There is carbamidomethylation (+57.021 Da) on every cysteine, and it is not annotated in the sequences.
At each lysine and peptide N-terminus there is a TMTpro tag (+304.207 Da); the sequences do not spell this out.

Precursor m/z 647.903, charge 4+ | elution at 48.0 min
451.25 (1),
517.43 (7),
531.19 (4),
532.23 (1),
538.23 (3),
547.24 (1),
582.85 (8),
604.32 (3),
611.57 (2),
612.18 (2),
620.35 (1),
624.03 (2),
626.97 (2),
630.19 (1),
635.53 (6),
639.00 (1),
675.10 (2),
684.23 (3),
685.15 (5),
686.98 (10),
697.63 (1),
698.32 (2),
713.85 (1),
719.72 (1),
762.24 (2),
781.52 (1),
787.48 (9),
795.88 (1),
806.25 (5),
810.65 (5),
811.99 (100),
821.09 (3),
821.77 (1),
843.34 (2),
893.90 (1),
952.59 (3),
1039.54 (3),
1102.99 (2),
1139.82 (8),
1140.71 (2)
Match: PEPGKKPVSAFSK - near certain, 98%
Modified residues: only the fixed ones
Molecular formula: C95[13C]28H202N20[15N]8O30
Calculated monoisotopic mass: 2587.5844 Da
Share of listed intensity explained: 11%
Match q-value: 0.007
From protein: Myosin-binding protein C, cardiac-type (MYBPC3, Q14896)
Location: 2-14
Protein's organism: Homo sapiens
Residues the ladder does not order: P1-E2, P3-K6, P7-V8, S9-F11, S12-K13
Marked peaks: b(2) (531.19); b(2) 13C (532.23); y(2) (538.23); y(11)+++ (686.98); y(5) (843.34); y(7) (1039.54)

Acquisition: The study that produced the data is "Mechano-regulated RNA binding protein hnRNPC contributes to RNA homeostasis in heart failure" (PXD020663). Source species: Homo sapiens. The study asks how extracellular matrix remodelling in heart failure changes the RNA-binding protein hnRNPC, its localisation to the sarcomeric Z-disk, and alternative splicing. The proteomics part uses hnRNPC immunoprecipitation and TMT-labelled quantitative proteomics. Proteins were subjected to digestion with trypsin. For these measurements the instrument was Orbitrap Fusion Lumos and fragmentation was done by CID. Fragment masses are of low resolution, good to about 0.5 m/z.